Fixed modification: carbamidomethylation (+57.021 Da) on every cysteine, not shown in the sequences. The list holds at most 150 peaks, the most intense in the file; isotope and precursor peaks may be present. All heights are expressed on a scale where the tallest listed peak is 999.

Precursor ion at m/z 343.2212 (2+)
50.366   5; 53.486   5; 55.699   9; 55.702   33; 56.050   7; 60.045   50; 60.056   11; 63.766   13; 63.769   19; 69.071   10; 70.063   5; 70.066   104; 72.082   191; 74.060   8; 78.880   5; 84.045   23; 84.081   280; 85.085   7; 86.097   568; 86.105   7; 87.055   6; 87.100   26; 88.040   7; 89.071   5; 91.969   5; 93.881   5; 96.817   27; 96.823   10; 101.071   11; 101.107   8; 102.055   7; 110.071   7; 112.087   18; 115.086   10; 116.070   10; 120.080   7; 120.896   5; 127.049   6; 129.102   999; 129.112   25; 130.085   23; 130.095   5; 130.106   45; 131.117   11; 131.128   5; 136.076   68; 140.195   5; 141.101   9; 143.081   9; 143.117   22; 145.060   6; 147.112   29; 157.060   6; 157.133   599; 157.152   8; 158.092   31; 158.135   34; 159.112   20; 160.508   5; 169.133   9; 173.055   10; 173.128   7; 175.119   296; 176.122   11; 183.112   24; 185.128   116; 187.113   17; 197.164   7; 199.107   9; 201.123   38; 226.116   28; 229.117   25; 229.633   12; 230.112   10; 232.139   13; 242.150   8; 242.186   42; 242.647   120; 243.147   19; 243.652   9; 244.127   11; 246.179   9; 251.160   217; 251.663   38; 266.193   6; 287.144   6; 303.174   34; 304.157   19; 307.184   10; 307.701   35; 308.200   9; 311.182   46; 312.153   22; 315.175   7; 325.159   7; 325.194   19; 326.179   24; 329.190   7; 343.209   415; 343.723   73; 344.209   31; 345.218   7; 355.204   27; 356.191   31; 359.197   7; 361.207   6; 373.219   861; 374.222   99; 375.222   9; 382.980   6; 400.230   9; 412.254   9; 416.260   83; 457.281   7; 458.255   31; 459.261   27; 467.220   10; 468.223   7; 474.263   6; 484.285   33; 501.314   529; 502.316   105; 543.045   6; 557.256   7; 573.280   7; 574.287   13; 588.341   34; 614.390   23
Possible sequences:
  AIGLVGR [0.75]
  another sequence or form [0.25]
Neutral mass: 684.428 Da
Fragment matches: 175.119 [y1] | 232.139 [y2] | 501.314 [y5] | 251.160 [y5++] | 307.701 [y6++] | 185.128 [b2] | 242.150 [b3] | 158.092 [y1-NH3] | 484.285 [y5-NH3] | 242.647 [y5-NH3++] | 157.133 [a2] | 72.082 [immonium V] | 86.097 [immonium L/I] | 112.087 [immonium R-NH3] | 129.112 [immonium R] | 87.100 [immonium L/I isotope] | 158.135 [a2 isotope] | 176.122 [y1 isotope] | 243.147 [y5-NH3++ isotope] | 243.652 [y5-NH3++ 2nd isotope] | 251.663 [y5++ isotope] | 308.200 [y6++ isotope] | 502.316 [y5 isotope]

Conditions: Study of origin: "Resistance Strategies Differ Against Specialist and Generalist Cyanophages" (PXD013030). Conditions of this sample: organism: Synechococcus; treatment: uninfected. The proteins underwent trypsin digestion. Fragmentation: HCD; instrument: Q Exactive.